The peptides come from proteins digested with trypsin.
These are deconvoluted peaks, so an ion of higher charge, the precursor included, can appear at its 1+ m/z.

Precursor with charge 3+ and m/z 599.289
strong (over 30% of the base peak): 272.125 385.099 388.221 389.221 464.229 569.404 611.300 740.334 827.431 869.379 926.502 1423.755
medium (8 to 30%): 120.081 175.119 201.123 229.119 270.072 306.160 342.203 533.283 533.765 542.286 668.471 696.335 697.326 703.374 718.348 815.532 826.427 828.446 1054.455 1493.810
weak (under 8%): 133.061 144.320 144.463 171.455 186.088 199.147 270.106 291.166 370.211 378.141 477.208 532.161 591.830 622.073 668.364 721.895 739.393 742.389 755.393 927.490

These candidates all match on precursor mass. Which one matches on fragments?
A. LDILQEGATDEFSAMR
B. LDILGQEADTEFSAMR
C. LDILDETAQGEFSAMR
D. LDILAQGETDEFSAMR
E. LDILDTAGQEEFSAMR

Answer: E, LDILDTAGQEEFSAMR. Matches among the b and y ions: 7 for A, 7 for B, 7 for C, 7 for D and 11 for E.

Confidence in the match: almost certain, 99%
Ion assignments:
175.12: y1+ +R
306.16: y2+ +M
464.23: y4+ +SA
611.30: y5+ +F
740.33: y6+ +E
869.38: y7+ +E
1054.46: y9+ +GQ
229.12: b2+ +LD
342.20: b3+ +I
742.39: b7+
927.49: b9+ +GQ
201.12: a2+
120.08: immonium F